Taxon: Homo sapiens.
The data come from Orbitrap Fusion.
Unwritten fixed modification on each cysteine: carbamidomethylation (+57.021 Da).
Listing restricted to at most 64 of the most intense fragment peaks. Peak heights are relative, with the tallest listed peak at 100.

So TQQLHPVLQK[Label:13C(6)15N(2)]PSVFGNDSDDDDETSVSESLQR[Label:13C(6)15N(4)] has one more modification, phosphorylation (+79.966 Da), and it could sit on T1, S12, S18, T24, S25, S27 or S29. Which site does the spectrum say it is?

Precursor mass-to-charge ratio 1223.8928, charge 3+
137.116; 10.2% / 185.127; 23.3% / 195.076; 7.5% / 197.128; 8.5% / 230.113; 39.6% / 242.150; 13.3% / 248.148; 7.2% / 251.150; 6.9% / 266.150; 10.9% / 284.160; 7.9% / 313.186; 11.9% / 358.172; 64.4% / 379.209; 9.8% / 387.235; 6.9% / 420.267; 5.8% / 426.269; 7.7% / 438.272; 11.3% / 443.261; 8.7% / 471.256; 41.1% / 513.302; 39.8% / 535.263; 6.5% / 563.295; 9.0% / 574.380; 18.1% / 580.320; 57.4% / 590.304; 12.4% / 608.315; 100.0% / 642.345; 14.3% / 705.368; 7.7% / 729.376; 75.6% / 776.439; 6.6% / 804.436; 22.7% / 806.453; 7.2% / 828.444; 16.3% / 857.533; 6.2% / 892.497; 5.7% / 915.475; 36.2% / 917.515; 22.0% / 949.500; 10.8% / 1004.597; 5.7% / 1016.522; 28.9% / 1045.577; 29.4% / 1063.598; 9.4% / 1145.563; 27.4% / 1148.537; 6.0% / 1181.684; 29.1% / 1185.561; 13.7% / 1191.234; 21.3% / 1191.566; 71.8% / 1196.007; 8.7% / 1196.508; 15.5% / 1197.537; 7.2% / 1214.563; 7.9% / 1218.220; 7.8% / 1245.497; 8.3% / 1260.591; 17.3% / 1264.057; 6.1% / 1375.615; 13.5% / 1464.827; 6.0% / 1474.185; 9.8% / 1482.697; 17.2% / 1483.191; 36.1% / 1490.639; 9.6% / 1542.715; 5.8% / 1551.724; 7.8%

With the modification at S18, the peptide reads TQQLHPVLQK[Label:13C(6)15N(2)]PSVFGNDS[Phospho]DDDDETSVSESLQR[Label:13C(6)15N(4)]. b14++ at 806.453, b17++ at 949.500 and b13 at 1464.827 can be explained by S18 but not by S12. A modification at S18 accounts for y9 at 1016.522, y10 at 1145.563 and y11 at 1260.591, whereas one at T24 does not. Supporting ion data: y8 at 915.475, y9 at 1016.522 and y10 at 1145.563. Fit: S18, not S25.

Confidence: probable, 95%
Ion assignments: 608.315 b5 | 729.376 y6 | 1191.566 prec-H3PO4+++ iso1 | 358.172 b3 | 580.320 a5 | 471.256 b4 | 513.302 y4 | 230.113 b2 | 915.475 y8 | 1483.191 y27-H3PO4++ iso1 | 1045.577 b9 | 1181.684 b10 | 1016.522 y9 | 1145.563 y10 | 185.127 y1 | 804.436 b7 | 917.515 b8 | 1191.234 prec-H3PO4+++ | 574.380 int(PVLQK[Label:13C(6)15N(2)]) | 1260.591 y11 | 1482.697 y27-H3PO4++ | 828.444 y7 | 1196.508 y22-H3PO4++ iso1 | 642.345 y5 | 1375.615 y12 | 242.150 int(QL) | 590.304 b5-H2O | 313.186 y2 | 438.272 int(PVLQ) | 266.150 int(PSV-H2O) | 949.500 b17++ | 379.209 int(QLH) | 1490.639 y13 | 1196.007 y22-H3PO4++ | 443.261 a4 | 197.128 int(PV) | 284.160 int(PSV) | 1218.220 prec-NH3+++ | 426.269 y3 | 705.368 b6 | 248.148 y4-H2O++ | 806.453 b14++ | 251.150 int(LH) | 776.439 a7 | 1264.057 y23-H3PO4++ | 1464.827 b13 | 420.267 int(K[Label:13C(6)15N(2)]PSV)